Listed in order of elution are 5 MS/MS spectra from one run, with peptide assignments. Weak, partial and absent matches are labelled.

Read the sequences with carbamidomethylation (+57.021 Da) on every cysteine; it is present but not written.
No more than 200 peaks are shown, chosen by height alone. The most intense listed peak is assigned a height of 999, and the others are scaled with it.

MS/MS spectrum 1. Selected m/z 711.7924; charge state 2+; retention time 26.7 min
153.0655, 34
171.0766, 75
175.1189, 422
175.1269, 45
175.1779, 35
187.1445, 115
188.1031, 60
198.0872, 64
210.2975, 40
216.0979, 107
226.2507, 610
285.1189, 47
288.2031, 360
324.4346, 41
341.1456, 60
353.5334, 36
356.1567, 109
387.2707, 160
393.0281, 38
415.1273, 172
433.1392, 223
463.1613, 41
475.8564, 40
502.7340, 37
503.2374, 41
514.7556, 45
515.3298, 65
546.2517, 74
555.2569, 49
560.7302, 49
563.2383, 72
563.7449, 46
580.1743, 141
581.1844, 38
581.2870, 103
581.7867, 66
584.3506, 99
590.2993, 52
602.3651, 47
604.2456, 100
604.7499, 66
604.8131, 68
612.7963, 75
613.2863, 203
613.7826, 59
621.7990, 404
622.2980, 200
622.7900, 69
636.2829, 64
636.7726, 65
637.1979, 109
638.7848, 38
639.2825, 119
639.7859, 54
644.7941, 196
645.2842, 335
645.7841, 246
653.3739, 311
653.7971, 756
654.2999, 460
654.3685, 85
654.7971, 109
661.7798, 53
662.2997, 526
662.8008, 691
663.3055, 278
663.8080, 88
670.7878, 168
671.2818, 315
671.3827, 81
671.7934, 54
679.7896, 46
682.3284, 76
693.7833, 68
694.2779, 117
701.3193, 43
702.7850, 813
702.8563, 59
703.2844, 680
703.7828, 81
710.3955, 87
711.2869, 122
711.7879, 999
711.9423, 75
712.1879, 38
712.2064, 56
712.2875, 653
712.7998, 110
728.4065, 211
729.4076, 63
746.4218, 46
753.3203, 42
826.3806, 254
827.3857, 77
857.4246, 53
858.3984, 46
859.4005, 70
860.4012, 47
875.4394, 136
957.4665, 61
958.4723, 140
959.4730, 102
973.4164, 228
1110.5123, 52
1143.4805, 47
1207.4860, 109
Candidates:
#1 QSSM[+15.9949]M[+15.9949]GSS[+79.9663]QVIR | 95%
#2 QSSM[+15.9949]M[+15.9949]GS[+79.9663]SQVIR | 5%
Error: +1.6 ppm
Ions assigned (top candidate):
m/z 175.1189: y1
m/z 188.1031: a2
m/z 198.0872: b2-H2O
m/z 216.0979: b2
m/z 285.1189: b3-H2O
m/z 288.2031: y2
m/z 387.2707: y3
m/z 433.1392: b4-NH3
m/z 515.3298: y4
m/z 555.2569: y10-H3PO4++
m/z 560.7302: y9++
m/z 580.1743: b5-NH3
m/z 584.3506: y5-H3PO4
m/z 604.2456: y10++
m/z 604.7499: y10++ 13C
m/z 637.1979: b6-NH3
m/z 662.8008: precursor-H3PO4++
m/z 663.3055: precursor-H3PO4++ 13C
m/z 663.8080: precursor-H3PO4++ 13C2
m/z 671.3827: y6-H3PO4
m/z 679.7896: precursor-CH4SO++
m/z 682.3284: y5
m/z 702.7850: precursor-H2O++
m/z 703.2844: precursor-H2O++ 13C
m/z 703.7828: precursor-H2O++ 13C2
m/z 711.7879: precursor++
m/z 728.4065: y7-H3PO4
m/z 729.4076: y7-H3PO4 13C
m/z 826.3806: y7
m/z 827.3857: y7 13C
m/z 875.4394: y8-H3PO4
m/z 973.4164: y8
m/z 1143.4805: y10-CH4SO
m/z 1207.4860: y10

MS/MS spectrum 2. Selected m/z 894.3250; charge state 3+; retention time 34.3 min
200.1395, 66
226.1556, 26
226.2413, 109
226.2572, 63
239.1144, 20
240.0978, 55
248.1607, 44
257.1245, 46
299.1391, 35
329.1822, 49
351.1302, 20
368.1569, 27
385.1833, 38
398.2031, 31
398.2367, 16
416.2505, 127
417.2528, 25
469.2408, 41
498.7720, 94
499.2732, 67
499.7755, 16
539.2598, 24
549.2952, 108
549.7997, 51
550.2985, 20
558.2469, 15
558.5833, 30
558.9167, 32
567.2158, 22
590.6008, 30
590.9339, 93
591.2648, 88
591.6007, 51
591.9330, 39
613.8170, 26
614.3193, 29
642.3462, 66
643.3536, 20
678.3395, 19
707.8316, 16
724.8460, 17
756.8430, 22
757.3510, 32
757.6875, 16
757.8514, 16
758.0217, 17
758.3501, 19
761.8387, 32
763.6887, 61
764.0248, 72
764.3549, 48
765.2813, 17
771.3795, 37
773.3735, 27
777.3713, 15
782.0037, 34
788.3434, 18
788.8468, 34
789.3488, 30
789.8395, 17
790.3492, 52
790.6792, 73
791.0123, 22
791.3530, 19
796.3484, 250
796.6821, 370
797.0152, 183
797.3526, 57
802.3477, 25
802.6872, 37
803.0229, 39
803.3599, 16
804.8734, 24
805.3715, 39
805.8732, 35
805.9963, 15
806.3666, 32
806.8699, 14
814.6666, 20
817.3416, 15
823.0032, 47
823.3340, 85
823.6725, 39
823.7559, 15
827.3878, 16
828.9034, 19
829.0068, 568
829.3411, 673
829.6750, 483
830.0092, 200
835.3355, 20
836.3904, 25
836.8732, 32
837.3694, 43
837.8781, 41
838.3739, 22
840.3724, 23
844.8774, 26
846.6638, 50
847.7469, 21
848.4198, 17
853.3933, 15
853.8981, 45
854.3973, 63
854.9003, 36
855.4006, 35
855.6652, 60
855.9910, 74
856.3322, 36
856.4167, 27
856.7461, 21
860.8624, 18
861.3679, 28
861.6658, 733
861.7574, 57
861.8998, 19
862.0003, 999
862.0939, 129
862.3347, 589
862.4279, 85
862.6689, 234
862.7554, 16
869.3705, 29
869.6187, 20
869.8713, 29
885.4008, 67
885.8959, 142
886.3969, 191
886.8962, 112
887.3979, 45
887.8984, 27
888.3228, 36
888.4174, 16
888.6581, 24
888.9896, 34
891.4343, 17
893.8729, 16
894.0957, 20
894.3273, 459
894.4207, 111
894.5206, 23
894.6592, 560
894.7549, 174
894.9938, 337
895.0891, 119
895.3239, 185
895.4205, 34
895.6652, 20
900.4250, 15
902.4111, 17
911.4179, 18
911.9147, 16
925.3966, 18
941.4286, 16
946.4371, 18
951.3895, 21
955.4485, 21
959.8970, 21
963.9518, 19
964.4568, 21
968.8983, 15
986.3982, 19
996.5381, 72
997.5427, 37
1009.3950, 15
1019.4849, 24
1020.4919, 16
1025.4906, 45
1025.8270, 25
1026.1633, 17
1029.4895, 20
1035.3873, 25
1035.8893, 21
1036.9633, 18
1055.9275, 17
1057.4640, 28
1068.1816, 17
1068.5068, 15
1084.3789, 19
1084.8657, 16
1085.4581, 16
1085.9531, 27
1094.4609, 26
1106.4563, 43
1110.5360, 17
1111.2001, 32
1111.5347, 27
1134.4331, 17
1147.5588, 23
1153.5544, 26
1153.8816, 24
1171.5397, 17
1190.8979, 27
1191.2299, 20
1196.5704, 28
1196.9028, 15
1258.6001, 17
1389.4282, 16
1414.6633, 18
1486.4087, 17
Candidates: no confident match

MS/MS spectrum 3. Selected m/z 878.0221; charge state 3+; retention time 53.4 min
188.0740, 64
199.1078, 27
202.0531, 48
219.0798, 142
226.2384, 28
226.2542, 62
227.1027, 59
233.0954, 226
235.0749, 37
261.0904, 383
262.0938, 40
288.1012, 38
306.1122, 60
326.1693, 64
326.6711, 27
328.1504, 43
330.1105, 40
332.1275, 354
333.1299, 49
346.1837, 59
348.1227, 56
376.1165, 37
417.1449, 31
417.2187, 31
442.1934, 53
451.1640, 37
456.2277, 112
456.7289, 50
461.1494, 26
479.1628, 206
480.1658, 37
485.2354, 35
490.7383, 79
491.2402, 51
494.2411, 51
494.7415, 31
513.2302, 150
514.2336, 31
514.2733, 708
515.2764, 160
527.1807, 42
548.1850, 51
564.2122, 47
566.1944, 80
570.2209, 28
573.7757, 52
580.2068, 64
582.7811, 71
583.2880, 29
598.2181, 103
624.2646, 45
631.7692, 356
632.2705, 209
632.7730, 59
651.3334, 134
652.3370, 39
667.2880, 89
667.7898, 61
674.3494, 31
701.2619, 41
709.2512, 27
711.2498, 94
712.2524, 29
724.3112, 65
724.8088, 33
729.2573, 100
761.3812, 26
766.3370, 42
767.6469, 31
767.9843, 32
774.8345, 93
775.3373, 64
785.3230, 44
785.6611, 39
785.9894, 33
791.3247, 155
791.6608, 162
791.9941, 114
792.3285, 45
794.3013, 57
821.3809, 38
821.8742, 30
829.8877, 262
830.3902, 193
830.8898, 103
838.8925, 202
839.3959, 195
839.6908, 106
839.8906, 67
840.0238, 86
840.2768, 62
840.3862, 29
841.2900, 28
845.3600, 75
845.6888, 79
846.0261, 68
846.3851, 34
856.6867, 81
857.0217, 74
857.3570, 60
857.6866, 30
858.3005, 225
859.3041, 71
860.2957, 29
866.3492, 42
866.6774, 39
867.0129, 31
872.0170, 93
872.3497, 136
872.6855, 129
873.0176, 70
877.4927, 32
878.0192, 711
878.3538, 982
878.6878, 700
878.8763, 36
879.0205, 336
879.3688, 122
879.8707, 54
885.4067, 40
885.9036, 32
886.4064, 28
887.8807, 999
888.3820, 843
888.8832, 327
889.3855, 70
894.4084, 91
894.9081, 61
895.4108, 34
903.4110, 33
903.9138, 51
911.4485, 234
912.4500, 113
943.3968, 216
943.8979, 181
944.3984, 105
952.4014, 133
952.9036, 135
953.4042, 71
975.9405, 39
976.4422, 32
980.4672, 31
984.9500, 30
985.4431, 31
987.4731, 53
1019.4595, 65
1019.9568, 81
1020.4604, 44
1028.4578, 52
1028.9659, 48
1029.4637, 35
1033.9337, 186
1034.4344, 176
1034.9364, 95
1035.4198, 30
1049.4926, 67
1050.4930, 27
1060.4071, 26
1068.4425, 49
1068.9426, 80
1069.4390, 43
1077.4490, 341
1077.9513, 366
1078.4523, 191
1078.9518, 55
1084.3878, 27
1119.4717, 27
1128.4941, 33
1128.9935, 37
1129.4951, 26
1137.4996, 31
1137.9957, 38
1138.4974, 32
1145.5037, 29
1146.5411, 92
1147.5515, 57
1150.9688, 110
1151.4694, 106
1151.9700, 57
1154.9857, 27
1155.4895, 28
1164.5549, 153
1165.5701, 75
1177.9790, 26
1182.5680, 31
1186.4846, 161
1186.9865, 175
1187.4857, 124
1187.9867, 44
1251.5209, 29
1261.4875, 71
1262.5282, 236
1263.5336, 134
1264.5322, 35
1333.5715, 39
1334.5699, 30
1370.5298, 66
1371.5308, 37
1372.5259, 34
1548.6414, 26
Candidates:
#1 MEAM[+15.9949]SYEPETNAPSS[+79.9663]PYHPAGNR | 98%
Error: +1.4 ppm
Ions assigned:
m/z 199.1078: internal EP-CO
m/z 219.0798: internal AM[+15.9949]
m/z 227.1027: internal EP
m/z 233.0954: a2
m/z 235.0749: internal M[+15.9949]S
m/z 261.0904: b2
m/z 262.0938: b2 13C
m/z 288.1012: internal AM[+15.9949]S-H2O
m/z 306.1122: internal AM[+15.9949]S
m/z 326.1693: y6++
m/z 326.6711: y6++ 13C
m/z 328.1504: internal PET
m/z 330.1105: internal EAM[+15.9949]-H2O
m/z 332.1275: b3
m/z 333.1299: b3 13C
m/z 346.1837: y3
m/z 348.1227: internal EAM[+15.9949]
m/z 417.2187: y4
m/z 442.1934: internal PETN
m/z 456.2277: y8++
m/z 456.7289: y8++ 13C
m/z 461.1494: b4-H2O
m/z 479.1628: b4
m/z 480.1658: b4 13C
m/z 490.7383: y9-H3PO4++
m/z 491.2402: y9-H3PO4++ 13C
m/z 513.2302: internal PETNA
m/z 514.2336: internal PETNA 13C
m/z 514.2733: y5
m/z 515.2764: y5 13C
m/z 527.1807: internal M[+15.9949]SYE
m/z 548.1850: b5-H2O
m/z 566.1944: b5
m/z 582.7811: y11-H3PO4++
m/z 583.2880: y11-H3PO4++ 13C
m/z 631.7692: y11++
m/z 632.2705: y11++ 13C
m/z 632.7730: y11++ 13C2
m/z 651.3334: y6
m/z 652.3370: y6 13C
m/z 667.2880: y12++
m/z 667.7898: y12++ 13C
m/z 701.2619: a6
m/z 711.2498: b6-H2O
m/z 712.2524: b6-H2O 13C
m/z 724.3112: y13++
m/z 724.8088: y13++ 13C
m/z 729.2573: b6
m/z 767.6469: y20+++
m/z 767.9843: y20+++ 13C
m/z 774.8345: y14++
m/z 775.3373: y14++ 13C
m/z 791.3247: y21+++
m/z 791.6608: y21+++ 13C
m/z 791.9941: y21+++ 13C2
m/z 792.3285: y21+++ 13C3
m/z 794.3013: b7-CH4SO
m/z 838.8925: y16-H3PO4++
m/z 839.3959: y16-H3PO4++ 13C
m/z 839.8906: y16-H3PO4++ 13C2
m/z 840.3862: y16-H3PO4++ 13C3
m/z 845.3600: precursor-H3PO4+++
m/z 845.6888: precursor-H3PO4+++ 13C
m/z 846.0261: precursor-H3PO4+++ 13C2
m/z 856.6867: precursor-CH4SO+++
m/z 857.0217: precursor-CH4SO+++ 13C
m/z 857.3570: precursor-CH4SO+++ 13C2
m/z 857.6866: precursor-CH4SO+++ 13C3
m/z 858.3005: b7
m/z 859.3041: b7 13C
m/z 872.0170: precursor-H2O+++
m/z 872.3497: precursor-H2O+++ 13C
m/z 872.6855: precursor-H2O+++ 13C2
m/z 873.0176: precursor-H2O+++ 13C3
m/z 878.0192: precursor+++
m/z 878.3538: precursor+++ 13C
m/z 878.6878: precursor+++ 13C2
m/z 879.0205: precursor+++ 13C3
m/z 887.8807: y16++
m/z 888.3820: y16++ 13C
m/z 888.8832: y16++ 13C2
m/z 889.3855: y16++ 13C3
m/z 903.4110: y17-H3PO4++
m/z 903.9138: y17-H3PO4++ 13C
m/z 911.4485: y8
m/z 912.4500: y8 13C
m/z 943.3968: y17-H2O++
m/z 943.8979: y17-H2O++ 13C
m/z 944.3984: y17-H2O++ 13C2
m/z 952.4014: y17++
m/z 952.9036: y17++ 13C
m/z 953.4042: y17++ 13C2
m/z 980.4672: y9-H3PO4
m/z 984.9500: y18-H3PO4++
m/z 985.4431: y18-H3PO4++ 13C
m/z 1028.4578: y19-H3PO4++
m/z 1028.9659: y19-H3PO4++ 13C
m/z 1029.4637: y19-H3PO4++ 13C2
m/z 1033.9337: y18++
m/z 1034.4344: y18++ 13C
m/z 1034.9364: y18++ 13C2
m/z 1068.4425: y19-H2O++
m/z 1068.9426: y19-NH3++
m/z 1069.4390: y19-NH3++ 13C
m/z 1077.4490: y19++
m/z 1077.9513: y19++ 13C
m/z 1078.4523: y19++ 13C2
m/z 1078.9518: y19++ 13C3
m/z 1084.3878: b9
m/z 1137.4996: y21-H3PO4++
m/z 1137.9957: y21-H3PO4++ 13C
m/z 1138.4974: y21-H3PO4++ 13C2
m/z 1150.9688: y20++
m/z 1151.4694: y20++ 13C
m/z 1151.9700: y20++ 13C2
m/z 1164.5549: y11-H3PO4
m/z 1177.9790: y21-NH3++
m/z 1186.4846: y21++
m/z 1186.9865: y21++ 13C
m/z 1187.4857: y21++ 13C2
m/z 1187.9867: y21++ 13C3
m/z 1262.5282: y11
m/z 1263.5336: y11 13C
m/z 1264.5322: y11 13C2
m/z 1333.5715: y12
m/z 1334.5699: y12 13C
m/z 1370.5298: b12
m/z 1371.5308: b12 13C
m/z 1372.5259: b12 13C2

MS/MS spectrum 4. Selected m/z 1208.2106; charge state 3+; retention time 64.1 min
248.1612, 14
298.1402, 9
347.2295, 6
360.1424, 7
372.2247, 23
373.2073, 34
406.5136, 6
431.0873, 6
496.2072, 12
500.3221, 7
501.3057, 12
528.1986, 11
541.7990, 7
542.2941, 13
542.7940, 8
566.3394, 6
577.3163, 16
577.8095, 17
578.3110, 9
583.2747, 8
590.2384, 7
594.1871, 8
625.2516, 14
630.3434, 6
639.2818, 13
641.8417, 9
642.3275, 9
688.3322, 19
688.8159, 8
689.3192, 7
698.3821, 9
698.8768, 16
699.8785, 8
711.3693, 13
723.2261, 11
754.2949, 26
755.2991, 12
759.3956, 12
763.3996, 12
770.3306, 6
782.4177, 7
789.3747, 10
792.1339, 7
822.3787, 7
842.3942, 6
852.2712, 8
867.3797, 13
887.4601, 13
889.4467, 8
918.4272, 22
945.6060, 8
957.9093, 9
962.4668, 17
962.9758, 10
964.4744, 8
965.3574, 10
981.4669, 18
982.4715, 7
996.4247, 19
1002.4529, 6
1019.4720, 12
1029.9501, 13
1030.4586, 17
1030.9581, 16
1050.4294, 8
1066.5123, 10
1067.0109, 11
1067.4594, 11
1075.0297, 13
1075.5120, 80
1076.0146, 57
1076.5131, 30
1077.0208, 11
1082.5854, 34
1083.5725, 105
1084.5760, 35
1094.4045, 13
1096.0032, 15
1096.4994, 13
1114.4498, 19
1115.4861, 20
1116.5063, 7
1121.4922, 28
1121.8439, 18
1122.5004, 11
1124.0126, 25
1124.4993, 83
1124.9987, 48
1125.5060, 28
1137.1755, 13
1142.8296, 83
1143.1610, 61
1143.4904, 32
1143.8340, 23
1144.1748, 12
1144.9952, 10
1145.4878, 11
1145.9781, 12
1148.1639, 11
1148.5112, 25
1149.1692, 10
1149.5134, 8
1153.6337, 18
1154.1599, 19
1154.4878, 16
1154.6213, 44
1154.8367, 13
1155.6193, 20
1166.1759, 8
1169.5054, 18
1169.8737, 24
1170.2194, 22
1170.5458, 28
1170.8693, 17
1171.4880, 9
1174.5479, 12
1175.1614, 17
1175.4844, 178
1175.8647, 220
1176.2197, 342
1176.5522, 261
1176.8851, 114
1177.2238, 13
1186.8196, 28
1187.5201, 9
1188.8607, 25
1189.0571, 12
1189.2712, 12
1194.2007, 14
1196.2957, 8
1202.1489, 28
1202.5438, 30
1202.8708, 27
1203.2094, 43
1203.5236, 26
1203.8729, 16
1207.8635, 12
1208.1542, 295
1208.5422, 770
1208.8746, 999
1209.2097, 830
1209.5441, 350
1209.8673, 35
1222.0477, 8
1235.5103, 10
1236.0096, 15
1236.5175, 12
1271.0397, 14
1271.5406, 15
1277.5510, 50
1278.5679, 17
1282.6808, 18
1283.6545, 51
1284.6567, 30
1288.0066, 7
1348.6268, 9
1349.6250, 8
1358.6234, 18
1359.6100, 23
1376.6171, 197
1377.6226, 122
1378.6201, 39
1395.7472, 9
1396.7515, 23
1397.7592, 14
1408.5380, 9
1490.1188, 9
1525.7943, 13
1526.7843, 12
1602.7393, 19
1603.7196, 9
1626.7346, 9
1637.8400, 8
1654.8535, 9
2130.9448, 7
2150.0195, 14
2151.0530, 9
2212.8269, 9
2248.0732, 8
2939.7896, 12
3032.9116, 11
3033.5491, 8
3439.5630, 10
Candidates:
#1 KTGGNTETETEEVPEAS[+79.9663]EEEIEAPVQEEKPQK | 90%
Error: +0.1 ppm
Ions assigned:
m/z 298.1402: internal PEA
m/z 360.1424: internal ETE
m/z 372.2247: y3
m/z 500.3221: y4
m/z 541.7990: y9++
m/z 577.3163: y10++
m/z 583.2747: internal PVQEE
m/z 594.1871: internal PEAS[+79.9663]E
m/z 639.2818: b12++
m/z 641.8417: y11++
m/z 688.3322: b7
m/z 688.8159: b13++
m/z 689.3192: b13++ 13C
m/z 698.3821: y12++
m/z 711.3693: internal PVQEEK
m/z 723.2261: internal PEAS[+79.9663]EE
m/z 789.3747: b8
m/z 918.4272: b9
m/z 1002.4529: b10-NH3
m/z 1019.4720: b10
m/z 1075.0297: y19-H3PO4++
m/z 1082.5854: y9
m/z 1114.4498: b20++
m/z 1115.4861: y19-NH3++
m/z 1124.0126: y19++
m/z 1148.5112: b11
m/z 1149.5134: b11 13C
m/z 1153.6337: y10
m/z 1189.0571: y21-H3PO4++
m/z 1202.5438: precursor-NH3+++
m/z 1202.8708: precursor-NH3+++ 13C
m/z 1203.2094: precursor-NH3+++ 13C2
m/z 1222.0477: b23-H3PO4++
m/z 1235.5103: b22++
m/z 1236.0096: b22++ 13C
m/z 1236.5175: b22++ 13C2
m/z 1271.0397: b23++
m/z 1271.5406: b23++ 13C
m/z 1277.5510: b12
m/z 1282.6808: y11
m/z 1348.6268: a13
m/z 1349.6250: a13 13C
m/z 1358.6234: b13-H2O
m/z 1359.6100: b13-NH3
m/z 1376.6171: b13
m/z 1377.6226: b13 13C
m/z 1378.6201: b13 13C2
m/z 1395.7472: y12
m/z 1602.7393: b15
m/z 2248.0732: y20-H3PO4

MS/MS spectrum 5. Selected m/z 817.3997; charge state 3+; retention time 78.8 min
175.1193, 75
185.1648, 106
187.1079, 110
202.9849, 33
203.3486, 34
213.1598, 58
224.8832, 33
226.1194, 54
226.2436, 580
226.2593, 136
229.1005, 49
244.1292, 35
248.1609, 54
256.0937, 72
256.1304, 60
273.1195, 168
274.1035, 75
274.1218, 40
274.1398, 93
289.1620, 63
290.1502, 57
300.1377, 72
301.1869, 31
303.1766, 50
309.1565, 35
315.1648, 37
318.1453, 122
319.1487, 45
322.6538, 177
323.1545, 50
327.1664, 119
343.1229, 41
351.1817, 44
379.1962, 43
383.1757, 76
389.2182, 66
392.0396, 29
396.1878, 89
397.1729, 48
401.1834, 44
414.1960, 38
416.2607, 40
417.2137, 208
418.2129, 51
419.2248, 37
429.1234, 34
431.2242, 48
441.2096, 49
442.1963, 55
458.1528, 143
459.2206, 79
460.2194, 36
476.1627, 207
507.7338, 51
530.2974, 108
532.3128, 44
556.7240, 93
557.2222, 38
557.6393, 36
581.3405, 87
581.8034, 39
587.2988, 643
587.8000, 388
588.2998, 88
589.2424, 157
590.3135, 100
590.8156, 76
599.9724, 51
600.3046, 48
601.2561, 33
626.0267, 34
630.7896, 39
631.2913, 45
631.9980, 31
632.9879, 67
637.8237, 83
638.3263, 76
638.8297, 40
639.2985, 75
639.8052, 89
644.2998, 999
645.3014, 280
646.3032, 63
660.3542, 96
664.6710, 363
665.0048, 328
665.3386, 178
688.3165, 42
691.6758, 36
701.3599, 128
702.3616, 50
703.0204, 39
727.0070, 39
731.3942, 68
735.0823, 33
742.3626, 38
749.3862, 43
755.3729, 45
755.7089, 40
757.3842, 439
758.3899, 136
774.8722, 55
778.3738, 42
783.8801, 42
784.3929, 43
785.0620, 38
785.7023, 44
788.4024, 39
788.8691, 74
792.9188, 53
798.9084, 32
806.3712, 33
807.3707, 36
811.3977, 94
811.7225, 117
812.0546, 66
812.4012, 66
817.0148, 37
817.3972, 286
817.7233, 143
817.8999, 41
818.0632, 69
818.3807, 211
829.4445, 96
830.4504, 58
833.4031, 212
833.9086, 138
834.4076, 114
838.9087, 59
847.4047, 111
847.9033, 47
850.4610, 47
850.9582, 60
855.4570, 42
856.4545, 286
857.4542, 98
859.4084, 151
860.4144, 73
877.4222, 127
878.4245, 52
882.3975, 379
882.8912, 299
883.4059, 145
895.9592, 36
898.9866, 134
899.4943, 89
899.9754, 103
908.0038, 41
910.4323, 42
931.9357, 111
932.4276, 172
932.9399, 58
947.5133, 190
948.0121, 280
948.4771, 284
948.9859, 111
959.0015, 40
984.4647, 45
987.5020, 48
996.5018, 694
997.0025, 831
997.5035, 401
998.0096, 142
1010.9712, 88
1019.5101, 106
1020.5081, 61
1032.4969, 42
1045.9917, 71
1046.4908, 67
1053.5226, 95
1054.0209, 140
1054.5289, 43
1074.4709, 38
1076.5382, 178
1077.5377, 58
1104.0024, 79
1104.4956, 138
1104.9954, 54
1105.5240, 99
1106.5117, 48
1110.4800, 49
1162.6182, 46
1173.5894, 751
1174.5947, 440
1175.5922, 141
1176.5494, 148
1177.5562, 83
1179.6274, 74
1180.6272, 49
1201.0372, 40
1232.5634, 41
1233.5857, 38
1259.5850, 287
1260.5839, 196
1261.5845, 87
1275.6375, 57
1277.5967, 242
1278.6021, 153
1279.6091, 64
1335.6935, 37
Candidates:
#1 KLQQT[+79.9663]PTPMATPGYVIPEENR | 90%
#2 KLQQTPT[+79.9663]PMATPGYVIPEENR | 5%
Error: +2.5 ppm
Ions assigned (top candidate):
m/z 175.1193: y1
m/z 256.1304: internal TPG
m/z 289.1620: y2
m/z 300.1377: internal PMA
m/z 318.1453: internal PGY
m/z 319.1487: internal PGY 13C
m/z 322.6538: y5++
m/z 323.1545: y5++ 13C
m/z 327.1664: internal ATPG
m/z 379.1962: y6++
m/z 401.1834: internal TPMA
m/z 417.2137: internal PGYV
m/z 418.2129: internal PGYV 13C
m/z 530.2974: internal PGYVI
m/z 581.3405: b5-H3PO4
m/z 587.2988: y10++
m/z 587.8000: y10++ 13C
m/z 588.2998: y10++ 13C2
m/z 590.3135: b11-H3PO4++
m/z 590.8156: b11-H3PO4++ 13C
m/z 630.7896: b11-NH3++
m/z 631.2913: b11-NH3++ 13C
m/z 637.8237: y11++
m/z 638.3263: y11++ 13C
m/z 638.8297: y11++ 13C2
m/z 639.2985: b11++
m/z 639.8052: b11++ 13C
m/z 644.2998: y5
m/z 645.3014: y5 13C
m/z 646.3032: y5 13C2
m/z 757.3842: y6
m/z 758.3899: y6 13C
m/z 788.8691: b14-H2O++
m/z 811.3977: precursor-H2O+++
m/z 817.3972: precursor+++
m/z 847.4047: b15++
m/z 847.9033: b15++ 13C
m/z 856.4545: y7
m/z 857.4542: y7 13C
m/z 859.4084: b7-H2O
m/z 860.4144: b7-H2O 13C
m/z 877.4222: b7
m/z 878.4245: b7 13C
m/z 1019.5101: y8
m/z 1020.5081: y8 13C
m/z 1076.5382: y9
m/z 1077.5377: y9 13C
m/z 1173.5894: y10
m/z 1174.5947: y10 13C
m/z 1175.5922: y10 13C2
m/z 1176.5494: b10
m/z 1177.5562: b10 13C
m/z 1179.6274: b11-H3PO4
m/z 1180.6272: b11-H3PO4 13C
m/z 1259.5850: b11-H2O
m/z 1260.5839: b11-H2O 13C
m/z 1261.5845: b11-H2O 13C2
m/z 1277.5967: b11
m/z 1278.6021: b11 13C
m/z 1279.6091: b11 13C2

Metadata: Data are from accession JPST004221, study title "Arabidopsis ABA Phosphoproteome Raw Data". The specimen is from Arabidopsis thaliana. Conditions of this sample: strain: Col-0; genotype: wild type; material: root; treatment: abscisic acid (ABA); dose: 50 µM; time: 0 min; extract: phosphopeptide enrichment (HAMMOC). The peptides result from digestion with trypsin. Fragment spectra were generated by HCD and measured on Q Exactive.